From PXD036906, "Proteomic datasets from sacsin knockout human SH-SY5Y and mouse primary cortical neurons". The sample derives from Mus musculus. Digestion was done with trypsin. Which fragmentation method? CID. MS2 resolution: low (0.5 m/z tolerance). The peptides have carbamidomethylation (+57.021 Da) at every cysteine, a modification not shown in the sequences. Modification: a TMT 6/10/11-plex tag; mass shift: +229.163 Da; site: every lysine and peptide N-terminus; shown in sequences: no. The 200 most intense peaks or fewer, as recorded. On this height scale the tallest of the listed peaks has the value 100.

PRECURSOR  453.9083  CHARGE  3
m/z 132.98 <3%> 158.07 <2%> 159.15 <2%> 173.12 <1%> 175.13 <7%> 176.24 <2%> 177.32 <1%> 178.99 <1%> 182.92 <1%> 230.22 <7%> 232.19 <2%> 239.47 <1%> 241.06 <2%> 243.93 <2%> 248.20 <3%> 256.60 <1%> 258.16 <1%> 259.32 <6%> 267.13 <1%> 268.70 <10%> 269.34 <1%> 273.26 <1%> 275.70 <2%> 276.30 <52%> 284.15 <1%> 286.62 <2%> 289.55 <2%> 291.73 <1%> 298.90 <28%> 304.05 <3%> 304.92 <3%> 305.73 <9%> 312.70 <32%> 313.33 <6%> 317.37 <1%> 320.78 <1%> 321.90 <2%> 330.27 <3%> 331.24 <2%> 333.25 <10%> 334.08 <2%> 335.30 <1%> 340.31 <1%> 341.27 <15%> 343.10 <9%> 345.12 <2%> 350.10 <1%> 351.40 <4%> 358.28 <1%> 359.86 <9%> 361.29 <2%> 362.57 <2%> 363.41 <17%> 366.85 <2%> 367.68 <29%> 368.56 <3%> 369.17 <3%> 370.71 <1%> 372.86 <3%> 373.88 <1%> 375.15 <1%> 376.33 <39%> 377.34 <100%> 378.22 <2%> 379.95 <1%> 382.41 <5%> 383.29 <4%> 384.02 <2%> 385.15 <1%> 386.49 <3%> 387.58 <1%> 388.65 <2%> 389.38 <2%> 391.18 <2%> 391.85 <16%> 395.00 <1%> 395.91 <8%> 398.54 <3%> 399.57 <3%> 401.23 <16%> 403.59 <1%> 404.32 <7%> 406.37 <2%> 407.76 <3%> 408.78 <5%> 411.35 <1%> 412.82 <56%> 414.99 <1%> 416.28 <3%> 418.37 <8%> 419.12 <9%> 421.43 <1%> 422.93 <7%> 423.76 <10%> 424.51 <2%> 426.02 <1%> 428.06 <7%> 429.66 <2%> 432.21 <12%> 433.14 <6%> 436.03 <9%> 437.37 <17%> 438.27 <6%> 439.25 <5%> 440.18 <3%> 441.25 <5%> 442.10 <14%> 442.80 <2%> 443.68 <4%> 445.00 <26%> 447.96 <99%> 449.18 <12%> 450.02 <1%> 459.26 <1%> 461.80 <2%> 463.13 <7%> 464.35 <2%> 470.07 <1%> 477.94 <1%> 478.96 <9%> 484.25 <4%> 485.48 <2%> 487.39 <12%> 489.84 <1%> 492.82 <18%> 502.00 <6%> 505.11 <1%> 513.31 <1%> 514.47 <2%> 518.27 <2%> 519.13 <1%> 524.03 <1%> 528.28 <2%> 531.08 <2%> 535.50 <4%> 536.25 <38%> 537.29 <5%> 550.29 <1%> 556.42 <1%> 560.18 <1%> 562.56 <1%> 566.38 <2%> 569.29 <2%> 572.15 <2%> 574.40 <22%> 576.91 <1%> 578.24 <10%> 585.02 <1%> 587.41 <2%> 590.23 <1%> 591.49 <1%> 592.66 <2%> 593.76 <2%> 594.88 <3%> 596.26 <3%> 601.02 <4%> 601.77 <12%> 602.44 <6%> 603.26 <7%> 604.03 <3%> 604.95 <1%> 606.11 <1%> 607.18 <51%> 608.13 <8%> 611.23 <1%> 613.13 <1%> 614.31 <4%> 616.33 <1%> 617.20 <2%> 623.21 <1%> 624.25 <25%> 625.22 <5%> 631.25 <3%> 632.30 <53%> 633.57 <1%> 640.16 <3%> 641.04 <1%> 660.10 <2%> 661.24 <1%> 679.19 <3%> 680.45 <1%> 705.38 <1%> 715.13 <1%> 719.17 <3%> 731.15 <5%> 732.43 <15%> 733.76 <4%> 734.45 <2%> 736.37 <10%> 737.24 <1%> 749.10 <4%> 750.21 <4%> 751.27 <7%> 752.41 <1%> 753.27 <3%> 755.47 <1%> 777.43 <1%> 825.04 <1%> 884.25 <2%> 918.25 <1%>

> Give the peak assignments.
376.33 is y1 +K, 536.25 is y2 +C, 268.70 is y2++, 607.18 is y3 +A, 736.37 is y4 +E, 437.37 is y5++ +H, 487.39 is b2 +QE, 624.25 is b3 +H, 312.70 is b3++, 753.27 is b4 +E, 377.34 is b4++, 412.82 is b5++ +A, 359.86 is y4-H2O++, 492.82 is b6++ or y6-H2O++, 447.96 is precursor-H2O+++, 537.29 is y2 iso1, 608.13 is y3 iso1, 625.22 is b3 iso1, 737.24 is y4 iso1

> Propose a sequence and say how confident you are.
1) QEHEACK	99%

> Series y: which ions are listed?
y1, y2, y3, y4 and y5.

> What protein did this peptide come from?
Unc-13 homolog B (Unc13b, A0A140LHX5), residues 438 to 444.

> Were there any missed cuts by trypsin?
Missed cleavages: none.